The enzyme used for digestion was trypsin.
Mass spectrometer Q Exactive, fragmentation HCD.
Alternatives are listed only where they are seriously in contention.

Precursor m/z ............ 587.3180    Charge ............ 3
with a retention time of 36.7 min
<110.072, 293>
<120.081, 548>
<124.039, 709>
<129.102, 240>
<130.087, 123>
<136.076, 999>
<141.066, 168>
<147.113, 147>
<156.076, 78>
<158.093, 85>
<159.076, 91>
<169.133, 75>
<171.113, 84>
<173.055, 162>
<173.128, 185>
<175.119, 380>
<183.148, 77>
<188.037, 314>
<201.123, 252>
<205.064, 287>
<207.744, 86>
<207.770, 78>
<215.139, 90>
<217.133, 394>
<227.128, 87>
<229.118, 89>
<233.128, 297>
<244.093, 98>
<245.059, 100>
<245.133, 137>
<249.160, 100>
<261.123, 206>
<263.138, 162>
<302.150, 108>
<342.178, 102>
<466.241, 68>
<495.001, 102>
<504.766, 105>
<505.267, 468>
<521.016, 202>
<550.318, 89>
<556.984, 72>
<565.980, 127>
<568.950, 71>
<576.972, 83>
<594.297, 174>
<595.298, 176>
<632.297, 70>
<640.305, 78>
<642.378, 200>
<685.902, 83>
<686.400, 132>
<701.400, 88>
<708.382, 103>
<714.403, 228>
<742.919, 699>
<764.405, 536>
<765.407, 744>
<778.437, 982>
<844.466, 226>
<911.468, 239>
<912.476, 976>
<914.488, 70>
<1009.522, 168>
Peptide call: GM(+15.99)AGGSIAVRPPIGSAFR - 0.90
PTMs: oxidation on M2; Calculated mass: 1758.9199 Da; Precursor error: +7.0 ppm; Explained intensity: 29%; Backbone bonds with an ion: 8 of 17; Measured neutral mass: 1758.932 Da; Residues the ladder does not order: G1-M2, I7-A8, V9-R10, P11-F17
Annotated peaks:
<110.072, 293> ?
<120.081, 548> immonium F
<124.039, 709> ?
<129.102, 240> ?
<130.087, 123> ?
<136.076, 999> ?
<141.066, 168> b2-CH4SO
<147.113, 147> ?
<156.076, 78> ?
<158.093, 85> y1-NH3
<159.076, 91> ?
<169.133, 75> ?
<171.113, 84> ?
<173.055, 162> ?
<173.128, 185> ?
<175.119, 380> y1
<183.148, 77> ?
<188.037, 314> ?
<201.123, 252> ?
<205.064, 287> b2
<207.744, 86> ?
<207.770, 78> ?
<215.139, 90> ?
<217.133, 394> ?
<227.128, 87> ?
<229.118, 89> ?
<233.128, 297> ?
<244.093, 98> ?
<245.059, 100> ?
<245.133, 137> ?
<249.160, 100> ?
<261.123, 206> ?
<263.138, 162> ?
<302.150, 108> ?
<342.178, 102> ?
<466.241, 68> ?
<495.001, 102> ?
<504.766, 105> ?
<505.267, 468> ?
<521.016, 202> ?
<550.318, 89> y10^2+
<556.984, 72> ?
<565.980, 127> prec-CH4SO^3+
<568.950, 71> ?
<576.972, 83> ?
<594.297, 174> ?
<595.298, 176> ?
<632.297, 70> ?
<640.305, 78> ?
<642.378, 200> y12^2+
<685.902, 83> y13^2+
<686.400, 132> y13^2+ isotope
<701.400, 88> ?
<708.382, 103> ?
<714.403, 228> y14^2+
<742.919, 699> y15^2+
<764.405, 536> ?
<765.407, 744> ?
<778.437, 982> y16^2+
<844.466, 226> y8
<911.468, 239> ?
<912.476, 976> ?
<914.488, 70> ?
<1009.522, 168> ?